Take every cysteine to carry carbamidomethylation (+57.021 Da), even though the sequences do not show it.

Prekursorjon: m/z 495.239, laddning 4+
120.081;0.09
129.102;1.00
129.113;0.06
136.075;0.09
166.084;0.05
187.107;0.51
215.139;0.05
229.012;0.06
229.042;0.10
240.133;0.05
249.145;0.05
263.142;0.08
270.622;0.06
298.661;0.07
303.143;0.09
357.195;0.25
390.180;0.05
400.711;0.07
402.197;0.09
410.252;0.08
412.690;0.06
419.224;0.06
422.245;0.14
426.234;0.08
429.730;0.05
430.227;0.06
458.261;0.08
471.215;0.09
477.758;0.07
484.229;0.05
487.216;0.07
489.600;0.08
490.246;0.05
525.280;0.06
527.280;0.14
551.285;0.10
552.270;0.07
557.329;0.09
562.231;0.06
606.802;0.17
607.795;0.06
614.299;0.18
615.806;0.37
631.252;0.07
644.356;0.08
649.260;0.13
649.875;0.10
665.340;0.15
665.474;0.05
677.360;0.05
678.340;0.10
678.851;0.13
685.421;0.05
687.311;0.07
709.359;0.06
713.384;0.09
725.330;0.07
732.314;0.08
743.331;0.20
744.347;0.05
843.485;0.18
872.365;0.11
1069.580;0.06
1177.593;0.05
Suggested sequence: KSADCSVEEEPWKREK (confidence 90%)
Modifications: only the fixed ones | Matched intensity: 36% | Bond coverage: 6 of 15 | Source protein: Excitatory amino acid transporter 2 (SLC1A2, P43004) | Protein positions: 559-574 | Protein's organism: Homo sapiens
What each peak is:
120.081;0.09 "?"
129.102;1.00 "y1-H2O"
129.113;0.06 "immonium R"
136.075;0.09 "?"
166.084;0.05 "?"
187.107;0.51 "?"
215.139;0.05 "?"
229.012;0.06 "?"
229.042;0.10 "?"
240.133;0.05 "?"
249.145;0.05 "?"
263.142;0.08 "?"
270.622;0.06 "?"
298.661;0.07 "?"
303.143;0.09 "?"
357.195;0.25 "?"
390.180;0.05 "?"
400.711;0.07 "?"
402.197;0.09 "b4"
410.252;0.08 "?"
412.690;0.06 "?"
419.224;0.06 "?"
422.245;0.14 "y6++"
426.234;0.08 "?"
429.730;0.05 "?"
430.227;0.06 "?"
458.261;0.08 "?"
471.215;0.09 "?"
477.758;0.07 "y7-H2O++"
484.229;0.05 "?"
487.216;0.07 "?"
489.600;0.08 "?"
490.246;0.05 "?"
525.280;0.06 "?"
527.280;0.14 "?"
551.285;0.10 "y8++"
552.270;0.07 "?"
557.329;0.09 "?"
562.231;0.06 "b5"
606.802;0.17 "y9-H2O++"
607.795;0.06 "?"
614.299;0.18 "?"
615.806;0.37 "y9++"
631.252;0.07 "b6-H2O"
644.356;0.08 "?"
649.260;0.13 "b6"
649.875;0.10 "?"
665.340;0.15 "y10++"
665.474;0.05 "?"
677.360;0.05 "?"
678.340;0.10 "?"
678.851;0.13 "?"
685.421;0.05 "?"
687.311;0.07 "?"
709.359;0.06 "?"
713.384;0.09 "?"
725.330;0.07 "?"
732.314;0.08 "?"
743.331;0.20 "?"
744.347;0.05 "?"
843.485;0.18 "y6"
872.365;0.11 "?"
1069.580;0.06 "?"
1177.593;0.05 "?"
Another precursor seems to contribute: KTLDVKSPEAKTPA/3 at m/z 495.61, with y2 187.107, b4 458.261, b5 557.329, b6 685.421, y7 713.384, b10 1069.580

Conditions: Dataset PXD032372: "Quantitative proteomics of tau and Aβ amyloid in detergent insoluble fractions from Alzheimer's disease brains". The sample was obtained from Homo sapiens. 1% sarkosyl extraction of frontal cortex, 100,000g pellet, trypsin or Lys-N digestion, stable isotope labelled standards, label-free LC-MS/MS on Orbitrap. The sample: material: frontal cortex; clinical group: Alzheimer's disease. Enzymatic digestion was performed using Lys-N. Acquired on Orbitrap Eclipse with HCD.